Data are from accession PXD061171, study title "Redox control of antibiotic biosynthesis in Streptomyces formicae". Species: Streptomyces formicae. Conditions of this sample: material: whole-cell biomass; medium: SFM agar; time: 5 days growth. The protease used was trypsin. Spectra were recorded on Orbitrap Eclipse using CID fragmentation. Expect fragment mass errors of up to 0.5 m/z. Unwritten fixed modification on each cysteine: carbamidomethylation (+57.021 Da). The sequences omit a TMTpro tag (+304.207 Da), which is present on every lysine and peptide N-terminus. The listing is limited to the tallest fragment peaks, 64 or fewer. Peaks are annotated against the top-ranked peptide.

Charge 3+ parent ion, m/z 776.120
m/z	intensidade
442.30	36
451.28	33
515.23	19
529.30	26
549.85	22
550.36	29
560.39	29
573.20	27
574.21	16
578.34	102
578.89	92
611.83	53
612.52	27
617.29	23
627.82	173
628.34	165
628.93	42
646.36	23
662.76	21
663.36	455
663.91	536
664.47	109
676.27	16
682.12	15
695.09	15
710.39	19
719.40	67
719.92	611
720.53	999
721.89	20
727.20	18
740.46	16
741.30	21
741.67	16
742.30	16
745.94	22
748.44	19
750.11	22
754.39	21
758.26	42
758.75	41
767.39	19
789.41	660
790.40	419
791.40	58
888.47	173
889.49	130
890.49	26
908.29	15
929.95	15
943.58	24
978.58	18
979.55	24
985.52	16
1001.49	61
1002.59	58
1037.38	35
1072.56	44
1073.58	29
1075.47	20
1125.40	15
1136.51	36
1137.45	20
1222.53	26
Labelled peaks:
m/z 442.30: y4
m/z 529.30: y5
m/z 789.41: y7
m/z 888.47: y8
m/z 1001.49: y9
m/z 1072.56: y10
m/z 560.39: b3
m/z 578.34: b10^2
m/z 627.82: b11^2
m/z 663.36: b12^2
m/z 719.92: b13^2
m/z 790.40: y7 M+1
m/z 1073.58: y10 M+1
Match: GVVPAAADLGVALVPYSPLGR 0.90
Chemical formula: C101[13C]7H177N25[15N]2O29
Calculated mass: 2325.3381 Da
Intensity explained: 47%
Backbone bonds with an ion: 8 of 20
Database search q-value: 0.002
Species: Streptomyces formicae
Neutral mass: 2325.338 Da
Order not shown by the fragments: G1-V3, P4-G10, P15-Y16, P18-R21